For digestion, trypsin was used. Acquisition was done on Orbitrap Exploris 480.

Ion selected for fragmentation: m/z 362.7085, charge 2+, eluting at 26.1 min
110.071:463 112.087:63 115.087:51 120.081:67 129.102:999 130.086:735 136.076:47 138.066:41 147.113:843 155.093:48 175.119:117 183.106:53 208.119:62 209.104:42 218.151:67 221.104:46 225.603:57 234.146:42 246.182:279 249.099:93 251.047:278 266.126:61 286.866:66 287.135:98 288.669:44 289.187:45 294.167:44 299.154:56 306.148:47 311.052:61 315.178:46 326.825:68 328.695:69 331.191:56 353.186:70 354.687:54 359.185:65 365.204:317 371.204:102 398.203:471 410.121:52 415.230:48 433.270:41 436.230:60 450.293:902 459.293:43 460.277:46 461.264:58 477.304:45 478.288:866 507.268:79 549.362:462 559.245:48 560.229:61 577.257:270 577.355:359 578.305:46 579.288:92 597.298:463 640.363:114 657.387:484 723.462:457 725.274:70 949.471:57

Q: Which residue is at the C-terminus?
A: The residue is lysine (K).

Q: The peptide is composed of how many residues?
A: 7 residues in total.

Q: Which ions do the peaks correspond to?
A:
| m/z | ion |
|---|---|
| 147.11 | y1 |
| 218.15 | y2 |
| 289.19 | y3 |
| 459.29 | y5 |
| 266.13 | b2 |
| 436.23 | b4 |
| 507.27 | b5 |
| 578.31 | b6 |
| 129.10 | y1-18 |
| 130.09 | y1-17 |
| 249.10 | b2-17 |
| 110.07 | Imm-H |

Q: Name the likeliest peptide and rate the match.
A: HQGIAAK
Posterior probability: 85%
Lower-ranked matches: other, probability 15%

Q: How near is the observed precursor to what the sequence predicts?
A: A theoretical m/z of 362.7087 puts the error at -0.4 ppm.

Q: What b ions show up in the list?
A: b2, b4, b5 and b6.

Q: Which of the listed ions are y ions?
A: y1, y2, y3 and y5.